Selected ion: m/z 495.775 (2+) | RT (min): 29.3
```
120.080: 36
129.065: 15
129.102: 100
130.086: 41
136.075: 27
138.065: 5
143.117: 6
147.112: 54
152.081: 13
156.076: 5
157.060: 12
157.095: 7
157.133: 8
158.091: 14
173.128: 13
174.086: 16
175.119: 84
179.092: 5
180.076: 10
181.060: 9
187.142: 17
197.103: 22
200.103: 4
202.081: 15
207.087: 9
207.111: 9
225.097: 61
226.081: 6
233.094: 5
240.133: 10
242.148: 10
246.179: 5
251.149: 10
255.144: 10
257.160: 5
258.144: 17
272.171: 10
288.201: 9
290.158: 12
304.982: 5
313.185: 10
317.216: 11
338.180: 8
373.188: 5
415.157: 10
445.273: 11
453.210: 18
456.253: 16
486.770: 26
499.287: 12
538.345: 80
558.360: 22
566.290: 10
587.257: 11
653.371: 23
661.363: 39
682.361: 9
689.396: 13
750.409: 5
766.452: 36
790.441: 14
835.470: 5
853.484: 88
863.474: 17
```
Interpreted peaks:
  175.119 y1 +R
  288.201 y2 +L
  538.345 y4 +HL
  653.371 y5 +D
  766.452 y6 +L
  853.484 y7 +S
  225.097 b2 +HS
  338.180 b3 +L
  453.210 b4 +D
  158.091 y1-17
  835.470 y7-18
  207.087 b2-18
  197.103 a2
  486.770 precursor-18^2
Call: HSLDHLLR
Match confidence: 99%
Modifications: none
Elemental formula: C43H71N15O12
Calculated mass: 989.5407 Da
Matched intensity: 39%
Protein: Exosome complex component 10 (Exosc10, P56960)
Position in protein: 401-408
Taxon: Mus musculus
Stretches of unproven order: H5-L6

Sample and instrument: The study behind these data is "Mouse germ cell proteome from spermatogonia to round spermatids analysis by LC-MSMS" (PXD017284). Species: Mus musculus. Proteomic profiling of mouse male germ cells isolated at nine sub-stages of spermatogenesis, from spermatogonia through meiosis to round spermatids. Each sample's peptides were split into five high-pH fractions and each fraction was analysed three times. Experimental condition: material: male germ cells; fraction: fraction 3. The protease used was trypsin. Spectra from Q Exactive HF, fragmentation method HCD.